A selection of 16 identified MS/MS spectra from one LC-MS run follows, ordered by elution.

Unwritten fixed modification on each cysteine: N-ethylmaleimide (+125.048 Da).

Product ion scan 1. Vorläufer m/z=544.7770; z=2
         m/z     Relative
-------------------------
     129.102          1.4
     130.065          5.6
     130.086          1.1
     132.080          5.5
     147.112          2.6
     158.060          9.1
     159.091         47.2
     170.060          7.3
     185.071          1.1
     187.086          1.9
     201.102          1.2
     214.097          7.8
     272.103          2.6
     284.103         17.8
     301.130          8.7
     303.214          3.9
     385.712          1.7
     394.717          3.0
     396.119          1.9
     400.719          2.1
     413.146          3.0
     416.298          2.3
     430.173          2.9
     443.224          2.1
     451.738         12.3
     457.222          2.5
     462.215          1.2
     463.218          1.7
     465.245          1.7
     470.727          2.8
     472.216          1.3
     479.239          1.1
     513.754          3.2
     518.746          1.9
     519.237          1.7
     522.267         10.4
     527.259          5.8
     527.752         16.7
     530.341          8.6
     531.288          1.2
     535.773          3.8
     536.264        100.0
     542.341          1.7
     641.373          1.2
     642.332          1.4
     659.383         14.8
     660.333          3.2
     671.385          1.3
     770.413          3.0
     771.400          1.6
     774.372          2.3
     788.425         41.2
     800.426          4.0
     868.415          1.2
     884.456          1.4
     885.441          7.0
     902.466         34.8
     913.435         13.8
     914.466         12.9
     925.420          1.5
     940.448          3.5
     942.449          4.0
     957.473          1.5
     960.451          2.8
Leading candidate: WNEENIRK, 99%
Calculated monoisotopic mass: 1087.5411 Da
Matched intensity: 69%
Fragment annotation: y1 (147.112), y2 (303.214), y3 (416.298), y4 (530.341), y5 (659.383), y6 (788.425), y6^2 (394.717), y7 (902.466), y7^2 (451.738), b2 (301.130), b3 (430.173), b7 (942.449), y1-H2O (129.102), y1-NH3 (130.086), y5-H2O (641.373), y6-H2O (770.413), y6-NH3 (771.400), y6-H2O^2 (385.712), y7-H2O (884.456), y7-NH3 (885.441), y7-NH3^2 (443.224), b2-NH3 (284.103), b3-NH3 (413.146), b7-NH3 (925.420), p-H2O^2 (535.773), p-NH3^2 (536.264), immonium W (159.091)

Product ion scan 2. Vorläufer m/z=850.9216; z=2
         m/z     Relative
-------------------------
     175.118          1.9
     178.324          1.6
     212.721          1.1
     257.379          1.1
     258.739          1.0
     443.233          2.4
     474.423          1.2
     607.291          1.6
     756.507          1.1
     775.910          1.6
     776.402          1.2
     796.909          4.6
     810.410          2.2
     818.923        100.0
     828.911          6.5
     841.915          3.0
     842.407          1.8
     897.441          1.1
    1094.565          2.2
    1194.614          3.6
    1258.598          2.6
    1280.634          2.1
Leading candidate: TGQRPVTPQEGEM[Oxidation]VR, 90%
Calculated monoisotopic mass: 1699.8312 Da
Matched intensity: 84%
Fragment annotation: y1 (175.118), y5 (607.291), y11 (1258.598), b4 (443.233), b10 (1094.565), b12 (1280.634), y8-CH4SO (897.441), y11-CH4SO (1194.614), p-CH4SO^2 (818.923), p-H2O^2 (841.915), p-NH3^2 (842.407)

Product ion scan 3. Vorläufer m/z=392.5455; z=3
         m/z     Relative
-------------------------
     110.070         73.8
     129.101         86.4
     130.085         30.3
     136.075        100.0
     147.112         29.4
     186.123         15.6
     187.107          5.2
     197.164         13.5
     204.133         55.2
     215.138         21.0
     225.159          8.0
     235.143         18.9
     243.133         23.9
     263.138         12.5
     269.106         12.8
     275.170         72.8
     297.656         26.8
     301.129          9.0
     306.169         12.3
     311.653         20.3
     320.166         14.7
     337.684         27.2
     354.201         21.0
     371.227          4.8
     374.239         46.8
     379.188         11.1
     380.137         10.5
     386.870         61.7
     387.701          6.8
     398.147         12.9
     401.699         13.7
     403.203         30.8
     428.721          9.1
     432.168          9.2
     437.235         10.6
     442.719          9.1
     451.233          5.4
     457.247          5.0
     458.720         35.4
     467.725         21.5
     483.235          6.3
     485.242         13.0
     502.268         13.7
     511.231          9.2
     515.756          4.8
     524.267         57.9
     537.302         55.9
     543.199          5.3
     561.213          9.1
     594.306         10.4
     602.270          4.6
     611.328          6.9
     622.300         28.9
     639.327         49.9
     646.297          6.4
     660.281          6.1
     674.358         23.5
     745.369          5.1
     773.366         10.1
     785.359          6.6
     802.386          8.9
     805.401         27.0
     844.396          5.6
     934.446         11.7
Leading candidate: KLEMHYVAGK, 99%
Calculated monoisotopic mass: 1174.6169 Da
Matched intensity: 89%
Fragment annotation: y1 (147.112), y2 (204.133), y3 (275.170), y4 (374.239), y5 (537.302), y6 (674.358), y6^2 (337.684), y7 (805.401), y7^2 (403.203), y8 (934.446), y8^2 (467.725), y9^2 (524.267), b3 (371.227), b4 (502.268), b5 (639.327), b5^2 (320.166), b6 (802.386), b6^2 (401.699), b7^2 (451.233), y1-H2O (129.101), y1-NH3 (130.085), y2-H2O (186.123), y2-NH3 (187.107), y8-H2O^2 (458.720), y9-NH3^2 (515.756), b2-NH3 (225.159), b3-NH3 (354.201), b4-NH3 (485.242), b5-NH3 (622.300), b5-NH3^2 (311.653), b6-NH3 (785.359), b7-NH3^2 (442.719), a5 (611.328), p-NH3^3 (386.870), int LE-CO (215.138), int YV-CO (235.143), int LE (243.133), int YV (263.138), int MH (269.106), int HY (301.129), int EMH-H2O (380.137), int EMH (398.147), int MHY (432.168), int LEMH (511.231), int EMHY (561.213), immonium H (110.070), immonium Y (136.075)

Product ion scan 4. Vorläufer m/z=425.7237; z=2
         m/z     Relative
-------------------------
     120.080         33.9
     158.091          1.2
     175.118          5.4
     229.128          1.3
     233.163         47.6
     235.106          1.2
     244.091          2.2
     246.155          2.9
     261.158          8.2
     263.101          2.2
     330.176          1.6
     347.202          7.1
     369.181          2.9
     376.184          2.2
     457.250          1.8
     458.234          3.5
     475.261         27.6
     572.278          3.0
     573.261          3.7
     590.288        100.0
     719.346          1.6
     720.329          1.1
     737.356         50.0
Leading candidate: LFDQTAR, 99%
Calculated monoisotopic mass: 849.4345 Da
Matched intensity: 100%
Fragment annotation: y1 (175.118), y2 (246.155), y3 (347.202), y4 (475.261), y5 (590.288), y6 (737.356), y6^2 (369.181), b2 (261.158), b3 (376.184), y1-NH3 (158.091), y2-NH3 (229.128), y3-NH3 (330.176), y4-H2O (457.250), y4-NH3 (458.234), y5-H2O (572.278), y5-NH3 (573.261), y6-H2O (719.346), y6-NH3 (720.329), a2 (233.163), int FD-CO (235.106), int DQ (244.091), int FD (263.101), immonium F (120.080)

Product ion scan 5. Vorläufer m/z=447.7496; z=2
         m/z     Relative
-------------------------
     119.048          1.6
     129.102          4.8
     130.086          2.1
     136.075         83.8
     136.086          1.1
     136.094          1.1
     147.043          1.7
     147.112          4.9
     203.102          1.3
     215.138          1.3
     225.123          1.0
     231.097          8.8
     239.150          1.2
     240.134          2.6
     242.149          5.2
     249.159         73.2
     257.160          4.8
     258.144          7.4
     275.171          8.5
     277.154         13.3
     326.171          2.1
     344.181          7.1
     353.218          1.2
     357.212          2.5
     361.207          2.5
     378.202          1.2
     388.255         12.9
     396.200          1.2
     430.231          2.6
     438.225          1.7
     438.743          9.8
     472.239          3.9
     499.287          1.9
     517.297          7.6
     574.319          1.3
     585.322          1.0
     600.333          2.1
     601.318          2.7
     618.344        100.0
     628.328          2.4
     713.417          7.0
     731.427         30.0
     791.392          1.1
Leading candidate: YLTELQK, 99%
Calculated monoisotopic mass: 893.4858 Da
Matched intensity: 94%
Fragment annotation: y1 (147.112), y2 (275.171), y3 (388.255), y4 (517.297), y5 (618.344), y6 (731.427), b2 (277.154), b3 (378.202), y1-H2O (129.102), y1-NH3 (130.086), y2-H2O (257.160), y2-NH3 (258.144), y4-H2O (499.287), y5-H2O (600.333), y5-NH3 (601.318), y6-H2O (713.417), y6-H2O^2 (357.212), a2 (249.159), p-H2O^2 (438.743), int TE-CO (203.102), int LT (215.138), int TE (231.097), int LQ (242.149), int LTE-H2O (326.171), int LTE (344.181), int TELQ (472.239), immonium Y (136.075)

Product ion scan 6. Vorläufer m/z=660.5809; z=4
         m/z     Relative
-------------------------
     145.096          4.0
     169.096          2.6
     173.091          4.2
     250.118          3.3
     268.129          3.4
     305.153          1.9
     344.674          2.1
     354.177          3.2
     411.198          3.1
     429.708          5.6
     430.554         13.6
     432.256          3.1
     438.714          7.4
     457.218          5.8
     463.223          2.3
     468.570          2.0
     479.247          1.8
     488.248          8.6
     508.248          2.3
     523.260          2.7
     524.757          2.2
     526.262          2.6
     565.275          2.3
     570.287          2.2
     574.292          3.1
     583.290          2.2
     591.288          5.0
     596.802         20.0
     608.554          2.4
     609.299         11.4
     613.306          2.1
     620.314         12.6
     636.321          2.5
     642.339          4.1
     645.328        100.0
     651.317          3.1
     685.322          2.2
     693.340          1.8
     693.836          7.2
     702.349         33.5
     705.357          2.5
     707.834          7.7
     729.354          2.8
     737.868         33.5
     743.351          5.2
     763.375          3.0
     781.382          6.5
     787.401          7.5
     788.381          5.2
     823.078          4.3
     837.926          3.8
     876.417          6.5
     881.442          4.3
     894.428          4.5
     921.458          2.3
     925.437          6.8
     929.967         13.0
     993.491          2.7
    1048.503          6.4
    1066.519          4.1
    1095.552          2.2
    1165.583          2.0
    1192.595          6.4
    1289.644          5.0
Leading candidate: TAPAGGAGPTPSTVANPPAVHHQYGAGR, 99%
Calculated monoisotopic mass: 2638.3000 Da
Matched intensity: 76%
Fragment annotation: y5 (523.260), y6 (651.317), y7 (788.381), y8 (925.437), y8^2 (463.223), y10 (1095.552), y11 (1192.595), y11^2 (596.802), y12 (1289.644), y12^2 (645.328), y12^3 (430.554), y13^2 (702.349), y13^3 (468.570), y14^2 (737.868), y15^2 (787.401), y16^2 (837.926), y17^2 (881.442), y18^2 (929.967), y18^3 (620.314), y21^3 (705.357), y26^3 (823.078), b2 (173.091), b7 (526.262), b10 (781.382), b13 (1066.519), b14 (1165.583), y13-NH3^2 (693.836), y14-NH3^2 (729.354), y18-NH3^2 (921.458), b7-H2O (508.248), b8-H2O (565.275), b10-H2O (763.375), b13-H2O (1048.503), a2 (145.096), int AP (169.096), int PAGGA (354.177), int PAGGAG (411.198), int PSTVAN (570.287)

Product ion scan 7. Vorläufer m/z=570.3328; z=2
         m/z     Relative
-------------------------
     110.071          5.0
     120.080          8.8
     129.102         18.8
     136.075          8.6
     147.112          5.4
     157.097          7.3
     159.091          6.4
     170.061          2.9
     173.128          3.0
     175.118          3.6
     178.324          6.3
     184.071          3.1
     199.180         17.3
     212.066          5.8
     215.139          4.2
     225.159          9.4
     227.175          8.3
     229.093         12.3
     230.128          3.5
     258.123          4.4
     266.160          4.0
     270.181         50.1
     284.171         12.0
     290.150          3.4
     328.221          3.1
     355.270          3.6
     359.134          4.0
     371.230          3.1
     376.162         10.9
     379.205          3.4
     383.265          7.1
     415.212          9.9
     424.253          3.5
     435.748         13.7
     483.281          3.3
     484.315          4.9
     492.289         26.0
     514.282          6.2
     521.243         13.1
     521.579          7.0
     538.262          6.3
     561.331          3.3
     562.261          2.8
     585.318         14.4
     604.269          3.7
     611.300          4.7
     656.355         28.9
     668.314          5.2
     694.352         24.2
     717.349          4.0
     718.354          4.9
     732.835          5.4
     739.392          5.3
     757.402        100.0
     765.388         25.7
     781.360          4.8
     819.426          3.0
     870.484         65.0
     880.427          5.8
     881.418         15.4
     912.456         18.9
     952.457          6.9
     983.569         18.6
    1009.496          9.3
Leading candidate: GVIITAAVMHK, 99%
Calculated monoisotopic mass: 1138.6533 Da
Matched intensity: 62%
Fragment annotation: y1 (147.112), y2 (284.171), y3 (415.212), y4 (514.282), y5 (585.318), y6 (656.355), y7 (757.402), y7^2 (379.205), y8 (870.484), y8^2 (435.748), y9 (983.569), y9^2 (492.289), b2 (157.097), b3 (270.181), b4 (383.265), b5 (484.315), y2-H2O (266.160), y7-H2O (739.392), y9-H2O^2 (483.281), a2 (129.102), a4 (355.270), p-H2O^2 (561.331), int II-CO (199.180), int IT (215.139), int II (227.175), int IIT (328.221), immonium H (110.071)
Probably co-isolated: NNFAGVESFR, charge 2, m/z 570.77; its peaks: y1 (175.118), b2 (229.093), b3 (376.162), y4 (538.262), y6 (694.352), y7 (765.388), y8 (912.456)

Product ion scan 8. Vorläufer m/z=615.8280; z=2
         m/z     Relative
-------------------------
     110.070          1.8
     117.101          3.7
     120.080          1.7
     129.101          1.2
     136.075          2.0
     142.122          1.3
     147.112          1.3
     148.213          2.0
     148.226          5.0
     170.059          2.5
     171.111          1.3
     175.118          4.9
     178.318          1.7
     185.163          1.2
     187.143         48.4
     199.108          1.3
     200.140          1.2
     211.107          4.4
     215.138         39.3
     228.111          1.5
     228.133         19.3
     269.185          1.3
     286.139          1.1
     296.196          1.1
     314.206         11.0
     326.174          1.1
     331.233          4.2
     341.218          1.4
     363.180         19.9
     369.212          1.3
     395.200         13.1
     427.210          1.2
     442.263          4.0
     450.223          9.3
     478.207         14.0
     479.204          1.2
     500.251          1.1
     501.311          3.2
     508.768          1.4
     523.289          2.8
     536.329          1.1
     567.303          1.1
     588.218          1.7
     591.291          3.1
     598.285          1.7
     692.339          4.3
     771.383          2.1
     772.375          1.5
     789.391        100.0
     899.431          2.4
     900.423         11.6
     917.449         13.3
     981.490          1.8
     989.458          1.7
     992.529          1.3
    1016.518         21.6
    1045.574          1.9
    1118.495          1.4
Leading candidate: TIVQPTIDGMR, 99%
Calculated monoisotopic mass: 1229.6438 Da
Matched intensity: 85%
Fragment annotation: y1 (175.118), y3 (363.180), y4 (478.207), y5 (591.291), y6 (692.339), y7 (789.391), y7^2 (395.200), y8 (917.449), y9 (1016.518), b2 (215.138), b3 (314.206), b4 (442.263), y7-H2O (771.383), y8-H2O (899.431), y8-NH3 (900.423), y8-H2O^2 (450.223), y9-NH3^2 (500.251), b3-H2O (296.196), a2 (187.143), int PT-CO (171.111), int PT (199.108), int VQ-CO (200.140), int VQ (228.133), int IDG (286.139), int IVQ (341.218)

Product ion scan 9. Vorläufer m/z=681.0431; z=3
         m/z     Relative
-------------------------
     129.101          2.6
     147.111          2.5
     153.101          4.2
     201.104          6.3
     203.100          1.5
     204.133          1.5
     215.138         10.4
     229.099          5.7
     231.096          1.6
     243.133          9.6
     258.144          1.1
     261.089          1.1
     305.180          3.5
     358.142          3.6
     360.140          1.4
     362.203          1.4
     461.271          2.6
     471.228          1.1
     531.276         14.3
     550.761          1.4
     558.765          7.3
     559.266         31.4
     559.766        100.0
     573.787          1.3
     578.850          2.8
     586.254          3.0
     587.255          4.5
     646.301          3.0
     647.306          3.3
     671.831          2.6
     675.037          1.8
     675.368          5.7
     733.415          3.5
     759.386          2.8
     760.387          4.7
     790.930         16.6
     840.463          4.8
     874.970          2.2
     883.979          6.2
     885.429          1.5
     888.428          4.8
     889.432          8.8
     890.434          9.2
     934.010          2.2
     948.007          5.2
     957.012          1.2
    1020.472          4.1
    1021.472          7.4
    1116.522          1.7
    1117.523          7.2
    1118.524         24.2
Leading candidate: RLLTFAQAVRPPDDVSQK, 90%
Calculated monoisotopic mass: 2040.1116 Da
Matched intensity: 26%
Fragment annotation: y1 (147.111), y3 (362.203), y4 (461.271), y8 (885.429), b10^2 (578.850), b13^2 (733.415), b14^2 (790.930), b15^2 (840.463), b16^2 (883.979), b17^2 (948.007), y1-H2O (129.101), y2-NH3 (258.144), y5-NH3 (559.266), y17-H2O^2 (934.010), b16-H2O^2 (874.970), p-H2O^3 (675.037), p-NH3^3 (675.368)
Probably co-isolated: LEPMELDPETGK, charge 2, m/z 679.83; its peaks: y2 (204.133), b2 (243.133), y3 (305.180), b4 (471.228), y5 (531.276), y6 (646.301), y7 (759.386), y8 (888.428), y10 (1116.522)

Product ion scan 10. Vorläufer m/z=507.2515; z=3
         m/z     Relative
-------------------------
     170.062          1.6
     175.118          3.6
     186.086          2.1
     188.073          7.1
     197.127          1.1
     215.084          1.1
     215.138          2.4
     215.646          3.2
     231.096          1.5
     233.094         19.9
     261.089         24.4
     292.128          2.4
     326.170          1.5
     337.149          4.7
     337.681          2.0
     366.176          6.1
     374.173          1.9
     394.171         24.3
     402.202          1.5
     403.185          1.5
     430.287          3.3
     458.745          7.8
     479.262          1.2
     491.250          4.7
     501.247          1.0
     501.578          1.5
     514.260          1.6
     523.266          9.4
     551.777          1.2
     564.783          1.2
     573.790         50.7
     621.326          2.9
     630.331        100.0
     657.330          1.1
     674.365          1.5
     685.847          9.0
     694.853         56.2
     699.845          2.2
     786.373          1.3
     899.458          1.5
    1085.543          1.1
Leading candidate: MEITELEEDVRR, 99%
Calculated monoisotopic mass: 1518.7348 Da
Matched intensity: 83%
Protein match: BY PROTMAP: gi|472586348|gb|EMS23876.1| Dynamitin subunit 2 [Rhodosporidium toruloides NP11] gi|647397564|emb|CDR40685.1| RHTO0S05e06238g1_1 [Rhodosporidium toruloides] (FGENESH: predicted gene_12.114, A0A0K3CM90)
Taxon: Rhodotorula toruloides
Fragment annotation: y1 (175.118), y3 (430.287), y3^2 (215.646), y5^2 (337.681), y6^2 (402.202), y7^2 (458.745), y8^2 (523.266), y9^2 (573.790), y10^2 (630.331), y11^2 (694.853), b2 (261.089), b3 (374.173), y5-NH3 (657.330), y6-NH3 (786.373), y7-NH3 (899.458), y8-H2O^2 (514.260), y9-H2O^2 (564.783), y10-H2O^2 (621.326), y11-H2O^2 (685.847), a2 (233.094), p-H2O^3 (501.247), p-NH3^3 (501.578), int IT-H2O (197.127), int IT (215.138), int TE (231.096)

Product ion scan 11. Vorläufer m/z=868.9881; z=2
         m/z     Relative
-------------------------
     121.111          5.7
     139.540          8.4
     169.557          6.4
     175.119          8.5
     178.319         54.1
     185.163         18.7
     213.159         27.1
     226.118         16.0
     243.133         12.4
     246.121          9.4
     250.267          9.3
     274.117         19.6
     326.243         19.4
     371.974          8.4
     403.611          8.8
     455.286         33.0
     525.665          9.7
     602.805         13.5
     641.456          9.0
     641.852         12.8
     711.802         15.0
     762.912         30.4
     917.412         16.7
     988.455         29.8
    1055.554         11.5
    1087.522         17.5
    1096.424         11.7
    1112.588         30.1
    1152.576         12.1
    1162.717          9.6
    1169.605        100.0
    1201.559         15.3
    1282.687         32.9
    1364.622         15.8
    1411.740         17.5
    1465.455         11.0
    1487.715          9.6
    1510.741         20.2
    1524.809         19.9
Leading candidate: VILEIGGPNLRPEMAK, 90%
Calculated monoisotopic mass: 1735.9655 Da
Matched intensity: 51%
Fragment annotation: y9 (1055.554), y10 (1112.588), y11 (1169.605), y12 (1282.687), y12^2 (641.852), y13 (1411.740), y14 (1524.809), y14^2 (762.912), b2 (213.159), b3 (326.243), b4 (455.286), y11-NH3 (1152.576), a2 (185.163), int LE (243.133)

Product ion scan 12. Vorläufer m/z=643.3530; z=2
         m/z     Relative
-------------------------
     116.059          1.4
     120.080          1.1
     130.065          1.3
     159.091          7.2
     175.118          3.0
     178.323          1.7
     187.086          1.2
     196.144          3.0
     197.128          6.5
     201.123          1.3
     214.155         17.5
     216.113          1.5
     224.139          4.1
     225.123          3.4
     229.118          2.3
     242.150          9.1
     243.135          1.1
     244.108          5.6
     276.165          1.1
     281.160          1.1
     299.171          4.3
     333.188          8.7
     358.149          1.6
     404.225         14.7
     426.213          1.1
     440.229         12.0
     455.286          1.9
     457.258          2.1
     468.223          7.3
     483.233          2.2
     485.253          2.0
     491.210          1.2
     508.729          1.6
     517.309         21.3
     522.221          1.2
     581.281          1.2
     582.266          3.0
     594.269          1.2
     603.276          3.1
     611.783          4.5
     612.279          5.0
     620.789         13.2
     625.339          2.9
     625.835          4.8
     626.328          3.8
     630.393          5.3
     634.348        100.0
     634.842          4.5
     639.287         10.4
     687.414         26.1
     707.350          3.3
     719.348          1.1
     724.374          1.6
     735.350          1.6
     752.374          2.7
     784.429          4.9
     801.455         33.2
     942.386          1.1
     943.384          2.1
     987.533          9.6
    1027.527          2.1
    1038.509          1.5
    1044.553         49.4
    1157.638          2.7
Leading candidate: QLGWNGIIAGTR, 99%
Calculated monoisotopic mass: 1284.6939 Da
Matched intensity: 80%
Fragment annotation: y1 (175.118), y2 (276.165), y3 (333.188), y4 (404.225), y5 (517.309), y6 (630.393), y7 (687.414), y8 (801.455), y9 (987.533), y10 (1044.553), y11 (1157.638), b2 (242.150), b3 (299.171), b4 (485.253), y8-NH3 (784.429), y10-NH3 (1027.527), b2-H2O (224.139), b2-NH3 (225.123), b3-H2O (281.160), b4-NH3 (468.223), b5-H2O (581.281), b5-NH3 (582.266), b6-NH3 (639.287), b7-NH3 (752.374), a2 (214.155), a4 (457.258), p-H2O^2 (634.348), p-NH3^2 (634.842), int GW-CO (216.113), int GW (244.108), int GWN (358.149), immonium W (159.091)

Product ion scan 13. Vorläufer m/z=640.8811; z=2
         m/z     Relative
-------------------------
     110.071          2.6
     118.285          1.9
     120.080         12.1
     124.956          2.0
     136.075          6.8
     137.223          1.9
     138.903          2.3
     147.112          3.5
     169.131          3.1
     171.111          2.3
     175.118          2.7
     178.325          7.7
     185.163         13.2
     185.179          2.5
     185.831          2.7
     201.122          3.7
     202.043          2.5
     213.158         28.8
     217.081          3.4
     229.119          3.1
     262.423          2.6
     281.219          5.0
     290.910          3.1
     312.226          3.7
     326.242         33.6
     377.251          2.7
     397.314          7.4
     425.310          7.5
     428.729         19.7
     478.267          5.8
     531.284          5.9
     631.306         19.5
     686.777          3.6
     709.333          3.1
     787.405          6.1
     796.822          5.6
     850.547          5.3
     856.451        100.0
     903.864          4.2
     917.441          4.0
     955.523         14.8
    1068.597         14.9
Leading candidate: VLLVPLDVGAER, 90%
Calculated monoisotopic mass: 1279.7500 Da
Matched intensity: 67%
Fragment annotation: y1 (175.118), y5 (531.284), y8 (856.451), y8^2 (428.729), y9 (955.523), y9^2 (478.267), y10 (1068.597), b2 (213.158), b3 (326.242), b4 (425.310), a2 (185.163), a4 (397.314), int LD-CO (201.122), int LD (229.119)

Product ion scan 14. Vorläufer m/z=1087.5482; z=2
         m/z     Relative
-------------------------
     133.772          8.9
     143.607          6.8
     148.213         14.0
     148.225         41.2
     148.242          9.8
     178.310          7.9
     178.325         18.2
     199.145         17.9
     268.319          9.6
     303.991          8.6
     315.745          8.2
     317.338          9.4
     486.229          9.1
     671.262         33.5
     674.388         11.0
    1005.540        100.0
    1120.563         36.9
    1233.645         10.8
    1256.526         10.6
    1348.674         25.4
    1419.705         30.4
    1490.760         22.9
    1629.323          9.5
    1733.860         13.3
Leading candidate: VVIEGGEAADLDPAYGTDLLR, 90%
Calculated monoisotopic mass: 2173.0903 Da
Matched intensity: 57%
Fragment annotation: y6 (674.388), y9 (1005.540), y10 (1120.563), y11 (1233.645), y12 (1348.674), y13 (1419.705), y14 (1490.760), y17 (1733.860), b2 (199.145)

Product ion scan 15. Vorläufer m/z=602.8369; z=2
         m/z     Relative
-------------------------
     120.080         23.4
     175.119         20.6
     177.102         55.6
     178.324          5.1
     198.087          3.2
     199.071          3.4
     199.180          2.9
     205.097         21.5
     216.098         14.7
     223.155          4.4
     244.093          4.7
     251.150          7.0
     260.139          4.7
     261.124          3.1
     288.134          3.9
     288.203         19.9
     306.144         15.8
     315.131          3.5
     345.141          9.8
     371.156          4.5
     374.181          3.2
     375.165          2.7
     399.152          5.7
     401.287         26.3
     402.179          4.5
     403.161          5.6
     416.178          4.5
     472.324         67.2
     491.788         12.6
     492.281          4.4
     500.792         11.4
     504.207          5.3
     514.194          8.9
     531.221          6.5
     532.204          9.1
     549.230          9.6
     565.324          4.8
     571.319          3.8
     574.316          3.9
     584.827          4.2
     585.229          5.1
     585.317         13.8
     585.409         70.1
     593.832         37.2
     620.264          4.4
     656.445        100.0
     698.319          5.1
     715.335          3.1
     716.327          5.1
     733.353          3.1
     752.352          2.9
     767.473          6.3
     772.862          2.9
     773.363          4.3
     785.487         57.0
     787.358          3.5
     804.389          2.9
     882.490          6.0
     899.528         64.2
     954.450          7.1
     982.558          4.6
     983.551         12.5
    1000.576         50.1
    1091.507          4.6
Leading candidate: GFTNEALALLR, 99%
Calculated monoisotopic mass: 1203.6612 Da
Matched intensity: 86%
Fragment annotation: y1 (175.119), y2 (288.203), y3 (401.287), y4 (472.324), y5 (585.409), y6 (656.445), y7 (785.487), y8 (899.528), y9 (1000.576), y9^2 (500.792), b2 (205.097), b3 (306.144), b5 (549.230), b6 (620.264), b7 (733.353), b8 (804.389), y7-H2O (767.473), y9-H2O (982.558), y9-NH3 (983.551), y9-H2O^2 (491.788), y9-NH3^2 (492.281), y10-H2O^2 (565.324), b3-H2O (288.134), b4-H2O (402.179), b4-NH3 (403.161), b5-H2O (531.221), b5-NH3 (532.204), b7-H2O (715.335), b7-NH3 (716.327), b8-NH3 (787.358), a2 (177.102), p-H2O^2 (593.832), int TN-H2O (198.087), int TN (216.098), int NE (244.093), int NEA (315.131), int TNE (345.141), int TNEA (416.178), immonium F (120.080)

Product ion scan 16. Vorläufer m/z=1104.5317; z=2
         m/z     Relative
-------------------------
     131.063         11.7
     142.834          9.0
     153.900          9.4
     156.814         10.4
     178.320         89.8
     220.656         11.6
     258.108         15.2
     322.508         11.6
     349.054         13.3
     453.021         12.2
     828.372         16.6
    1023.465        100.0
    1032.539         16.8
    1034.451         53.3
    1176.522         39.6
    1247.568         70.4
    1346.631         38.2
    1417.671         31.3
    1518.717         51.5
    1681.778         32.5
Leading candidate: GEAVGLYTAVAAAGEGEGEMLGR, 90%
Calculated monoisotopic mass: 2207.0528 Da
Matched intensity: 49%
Fragment annotation: y10 (1034.451), y12 (1176.522), y13 (1247.568), y14 (1346.631), y16 (1518.717), y17 (1681.778), b3 (258.108), b11 (1032.539)

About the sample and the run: Species in the dataset: Yarrowia lipolytica and Rhodotorula toruloides. Enzymatic digestion was performed using trypsin. MS/MS fragmentation: HCD.